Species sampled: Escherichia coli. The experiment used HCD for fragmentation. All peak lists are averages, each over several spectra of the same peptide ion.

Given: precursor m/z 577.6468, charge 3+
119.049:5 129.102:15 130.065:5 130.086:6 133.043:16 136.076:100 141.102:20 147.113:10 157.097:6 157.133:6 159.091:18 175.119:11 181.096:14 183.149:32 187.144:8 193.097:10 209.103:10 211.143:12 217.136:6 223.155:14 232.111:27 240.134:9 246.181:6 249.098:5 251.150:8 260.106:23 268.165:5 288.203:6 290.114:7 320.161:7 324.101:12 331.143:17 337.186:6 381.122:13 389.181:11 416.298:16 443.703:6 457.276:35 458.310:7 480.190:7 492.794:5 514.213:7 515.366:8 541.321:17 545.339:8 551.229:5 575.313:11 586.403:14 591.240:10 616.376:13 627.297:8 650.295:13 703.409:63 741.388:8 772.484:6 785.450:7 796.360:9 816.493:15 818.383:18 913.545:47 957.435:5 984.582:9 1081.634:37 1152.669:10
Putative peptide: VGYC(+57.02)VAPAPISAEIRK - confident
Modifications: carbamidomethylation on C4
Elemental formula: C77H127N21O22S
Theoretical neutral mass: 1729.9185 Da
Share of listed intensity explained: 69%
Species: Escherichia coli
Stretches of unproven order: V1-G2, I14-R15
Peaks accounted for:
Imm-Y 136.076
y6 703.409
y8 913.545
y10 1081.634
y8(2+) 457.276
PI-CO internal 183.149
C(+57.02)V-CO internal 232.111
C(+57.02)V internal 260.106
b8 818.383
y10(2+) 541.321
C(+57.02)VA internal 331.143
y3 416.298
Imm-C(cam) 133.043
a2 129.102
y7 816.493
GYC(+57.02) internal 381.122
b6 650.295
y5 616.376
PI internal 211.143
YC(+57.02) internal 324.101
y11 1152.669
y1 147.113
y9 984.582
APA internal 240.134
y4 545.339
b3 320.161
b4 480.190
y1-NH3 130.086
b2 157.097
APAP internal 337.186
y9(2+) 492.794
VAP internal 268.165